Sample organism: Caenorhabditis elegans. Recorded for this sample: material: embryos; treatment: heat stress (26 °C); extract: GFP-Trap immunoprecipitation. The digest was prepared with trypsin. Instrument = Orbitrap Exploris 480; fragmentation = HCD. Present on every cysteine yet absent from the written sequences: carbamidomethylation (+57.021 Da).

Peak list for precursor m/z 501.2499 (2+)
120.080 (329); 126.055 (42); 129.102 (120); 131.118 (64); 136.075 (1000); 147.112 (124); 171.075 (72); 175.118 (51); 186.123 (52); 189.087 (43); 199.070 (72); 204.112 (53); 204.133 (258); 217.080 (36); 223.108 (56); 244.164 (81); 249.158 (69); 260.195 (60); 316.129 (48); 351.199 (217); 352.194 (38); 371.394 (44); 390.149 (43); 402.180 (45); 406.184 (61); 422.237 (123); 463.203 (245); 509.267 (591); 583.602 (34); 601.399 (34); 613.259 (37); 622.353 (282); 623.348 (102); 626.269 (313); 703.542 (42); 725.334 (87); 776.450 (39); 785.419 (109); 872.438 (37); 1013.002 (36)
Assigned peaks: 147.112 [y1], 204.133 [y2], 351.199 [y3], 422.237 [y4], 509.267 [y5], 622.353 [y6], 785.419 [y7], 872.438 [y8], 217.080 [b2], 129.102 [y1-H2O], 186.123 [y2-H2O], 199.070 [b2-H2O], 189.087 [a2], 120.080 [imm F], 136.075 [imm Y]
Peptide matches:
1. ESYLSAFGK (99%)
Modifications: none
Formula: C46H68N10O15
Calculated monoisotopic mass: 1000.4866 Da
Precursor error: -1.3 ppm
Cleavages seen: 8 of 8
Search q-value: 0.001
Protein match: Uncharacterized protein (C26B9.3, Q18200)
Protein positions: 220-228
Species: Caenorhabditis elegans
Residues whose order the peaks leave open: none